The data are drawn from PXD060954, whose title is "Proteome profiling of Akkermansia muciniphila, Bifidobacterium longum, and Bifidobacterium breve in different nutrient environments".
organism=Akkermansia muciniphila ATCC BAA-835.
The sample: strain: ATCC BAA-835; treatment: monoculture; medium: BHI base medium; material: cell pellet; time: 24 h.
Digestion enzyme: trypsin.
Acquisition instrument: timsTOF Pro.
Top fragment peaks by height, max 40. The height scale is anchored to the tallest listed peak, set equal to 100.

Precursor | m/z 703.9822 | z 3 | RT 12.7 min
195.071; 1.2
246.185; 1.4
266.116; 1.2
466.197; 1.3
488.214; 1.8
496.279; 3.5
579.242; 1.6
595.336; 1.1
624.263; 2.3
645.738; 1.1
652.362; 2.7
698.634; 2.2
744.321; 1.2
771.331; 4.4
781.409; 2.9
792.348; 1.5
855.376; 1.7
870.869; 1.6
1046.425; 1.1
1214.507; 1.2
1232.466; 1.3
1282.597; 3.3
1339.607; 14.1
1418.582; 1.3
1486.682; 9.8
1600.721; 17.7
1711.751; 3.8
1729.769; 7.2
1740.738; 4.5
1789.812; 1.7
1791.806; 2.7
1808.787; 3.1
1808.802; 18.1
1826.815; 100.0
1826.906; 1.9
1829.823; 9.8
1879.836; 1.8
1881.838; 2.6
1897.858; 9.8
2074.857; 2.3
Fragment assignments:
266.12 b3-H2O
488.21 int. PENF
496.28 y4
624.26 b6
652.36 y6
771.33 b7
781.41 y7
792.35 y14-NH3^2+
1214.51 b11
1282.60 y11
1339.61 y12
1486.68 y13
1600.72 y14
1711.75 y15-H2O
1729.77 y15
1808.80 y16-H2O
1826.82 y16
1879.84 y17-H2O
1897.86 y17
Possible sequences: {"[-18.0106]-ETAPENFGRDDDEGVSYVK": "70%"}
Measured neutral mass: 2108.925 Da